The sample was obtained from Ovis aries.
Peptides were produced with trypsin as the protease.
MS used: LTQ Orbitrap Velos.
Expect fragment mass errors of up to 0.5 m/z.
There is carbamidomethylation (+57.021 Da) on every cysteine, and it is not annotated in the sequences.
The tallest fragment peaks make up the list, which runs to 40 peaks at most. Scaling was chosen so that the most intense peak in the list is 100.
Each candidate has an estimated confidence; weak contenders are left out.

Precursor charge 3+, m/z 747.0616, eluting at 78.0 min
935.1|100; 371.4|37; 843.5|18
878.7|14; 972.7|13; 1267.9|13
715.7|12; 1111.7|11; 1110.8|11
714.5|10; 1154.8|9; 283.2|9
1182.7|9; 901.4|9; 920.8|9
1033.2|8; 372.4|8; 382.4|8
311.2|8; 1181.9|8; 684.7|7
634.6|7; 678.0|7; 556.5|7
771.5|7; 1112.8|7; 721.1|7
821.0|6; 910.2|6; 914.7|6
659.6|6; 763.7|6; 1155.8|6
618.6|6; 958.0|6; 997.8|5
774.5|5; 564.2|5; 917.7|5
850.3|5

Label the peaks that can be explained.
371.4 y3
372.4 y3 isotope
634.6 b11++
714.5 y6
763.7 b13++
821.0 b14++
843.5 y7
878.7 b15++
935.1 b16++
972.7 y8
1033.2 b18++
1154.8 b10
1155.8 b10 isotope
1267.9 b11

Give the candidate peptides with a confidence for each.
- ALELLKEEDLIEEDDIPVR, 99%

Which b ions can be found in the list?
b10, b11, b13, b14, b15, b16 and b18.

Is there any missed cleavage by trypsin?
Yes; the enzyme missed 1, after K6.

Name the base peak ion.
Identity of m/z 935.1: b16++ - the first 16 residues (ALELLKEEDLIEEDDI), charge 2+.